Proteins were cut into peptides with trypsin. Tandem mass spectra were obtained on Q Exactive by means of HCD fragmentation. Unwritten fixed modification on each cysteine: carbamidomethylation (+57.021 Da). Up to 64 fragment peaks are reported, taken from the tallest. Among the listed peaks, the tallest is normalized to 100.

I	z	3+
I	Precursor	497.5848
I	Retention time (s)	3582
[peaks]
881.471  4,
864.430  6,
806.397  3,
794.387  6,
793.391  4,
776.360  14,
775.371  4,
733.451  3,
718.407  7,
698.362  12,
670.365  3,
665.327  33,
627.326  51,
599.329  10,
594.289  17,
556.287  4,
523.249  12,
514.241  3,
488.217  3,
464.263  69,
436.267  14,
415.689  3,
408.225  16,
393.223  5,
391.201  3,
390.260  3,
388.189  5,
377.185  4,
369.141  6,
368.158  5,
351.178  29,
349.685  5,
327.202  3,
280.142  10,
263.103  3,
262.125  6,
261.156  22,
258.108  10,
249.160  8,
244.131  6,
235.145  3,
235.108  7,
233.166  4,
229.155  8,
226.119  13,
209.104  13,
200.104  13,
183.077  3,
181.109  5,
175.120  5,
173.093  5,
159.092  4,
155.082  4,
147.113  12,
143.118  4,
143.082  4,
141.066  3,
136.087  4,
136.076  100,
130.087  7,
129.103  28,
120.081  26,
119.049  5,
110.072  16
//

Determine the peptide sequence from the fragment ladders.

The neutral mass of the precursor (m/z 497.5848, 3+) is 1489.733 Da.

Beginning at water plus a proton (19.018), read the y ions from the C-terminus:
y1 147.113: +128.095 = K
y2 261.156: +114.043 = N
y3 408.225: +147.069 = F
y4 523.249: +115.024 = D
y5 594.289: +71.040 = A
y6 665.327: +71.038 = A
y7 793.391: +128.064 = Q
y8 864.430: +71.039 = A
From the final y ion to the full peptide (MH+): 626.31 = residues not identified by this step

b series from the N-terminal end, starting value H+ (1.007):
b2 209.104: +208.097 = a gap that may be A + H (this step gives no order)
b3 280.142: +71.038 = A
b4 351.178: +71.036 = A
b5 464.263: +113.085 = L/I
b6 627.326: +163.063 = Y
b7 698.362: +71.036 = A

Partial sequence: [208.097 Da]AALYAQAADFNK. Read L as L or I.

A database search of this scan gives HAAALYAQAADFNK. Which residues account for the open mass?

The gap of 208.097 is HA, calculated 208.096.
The whole peptide comes to 1489.731 Da, against 1489.733 measured.

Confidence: 0.99
Peak annotations: imm. H = 110.07; imm. F = 120.08; y1-H2O = 129.10; y1-NH3 = 130.09; imm. Y = 136.08; AA internal = 143.08; y1 = 147.11; a2 = 181.11; AQ internal = 200.10; b2 = 209.10; YA internal = 235.11; y2-NH3 = 244.13; AAD internal = 258.11; y2 = 261.16; DF internal = 263.10; b3 = 280.14; AAAL internal = 327.20; b7++ = 349.69; b4 = 351.18; y7-H2O++ = 388.19; y3-NH3 = 391.20; y3 = 408.23; a5 = 436.27; b5 = 464.26; y9++ = 514.24; y4 = 523.25; y5 = 594.29; a6 = 599.33; b6 = 627.33; y6 = 665.33; a7 = 670.37; b7 = 698.36; y7-H2O = 775.37; y7-NH3 = 776.36; y7 = 793.39; y8 = 864.43